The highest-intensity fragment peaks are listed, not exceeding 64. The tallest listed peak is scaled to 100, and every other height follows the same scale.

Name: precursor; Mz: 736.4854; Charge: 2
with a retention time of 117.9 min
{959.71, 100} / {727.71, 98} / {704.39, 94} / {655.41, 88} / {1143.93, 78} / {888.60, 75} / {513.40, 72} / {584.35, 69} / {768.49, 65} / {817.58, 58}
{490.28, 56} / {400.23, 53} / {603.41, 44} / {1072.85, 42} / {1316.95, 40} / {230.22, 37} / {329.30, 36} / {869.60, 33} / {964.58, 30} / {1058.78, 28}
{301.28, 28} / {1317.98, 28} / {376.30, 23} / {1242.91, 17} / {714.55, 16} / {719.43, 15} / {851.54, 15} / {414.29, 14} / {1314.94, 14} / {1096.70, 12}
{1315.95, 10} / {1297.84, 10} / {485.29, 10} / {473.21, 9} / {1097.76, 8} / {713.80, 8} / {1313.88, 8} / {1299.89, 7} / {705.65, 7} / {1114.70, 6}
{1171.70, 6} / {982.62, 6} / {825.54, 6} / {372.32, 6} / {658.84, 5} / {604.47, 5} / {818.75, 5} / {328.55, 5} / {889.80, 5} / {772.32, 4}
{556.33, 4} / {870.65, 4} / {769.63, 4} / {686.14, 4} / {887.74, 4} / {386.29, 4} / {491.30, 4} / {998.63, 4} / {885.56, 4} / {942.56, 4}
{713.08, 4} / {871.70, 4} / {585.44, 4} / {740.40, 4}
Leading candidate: (+229.16)-VALAALTLNK(+229.16)
Estimated probability: 99%
Elemental formula: C62[13C]8H124N14[15N]2O17 | Calculated mass: 1470.9539 Da | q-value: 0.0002 | Protein: ABC transporter F family member 3 (PAPYR_3759, A0ABQ8UMK5) | Protein's organism: Paratrimastix pyriformis | Precursor neutral mass: 1470.956 Da | Residues whose order the peaks leave open: none
Annotation:
y1 376.30
y2 490.28
y3 603.41
y4 704.39
y5 817.58
y6 888.60
y7 959.71
y8 1072.85
y9 1143.93
b1 329.30
b2 400.23
b3 513.40
b4 584.35
b5 655.41
b6 768.49
b7 869.60
b8 982.62
b9 1096.70
y2-NH3 473.21
y7-NH3 942.56
b7-H2O 851.54
b8-H2O 964.58
a1 301.28
a2 372.32
a3 485.29
a4 556.33
parent-H2O++ 727.71
y2 M+1 491.30
y3 M+1 604.47
b6 M+1 769.63
y5 M+1 818.75
y6 M+1 889.80
b9 M+1 1097.76

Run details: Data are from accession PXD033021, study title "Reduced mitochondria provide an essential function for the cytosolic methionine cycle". Sample source (organism): Paratrimastix pyriformis. Conditions of this sample: material: cells; tmt channels: differential centrifugation subcellular fractions (LOPIT). Digestion enzyme: trypsin. Instrument: Orbitrap Fusion (fragmentation by CID). Fragment tolerance: 0.5 m/z.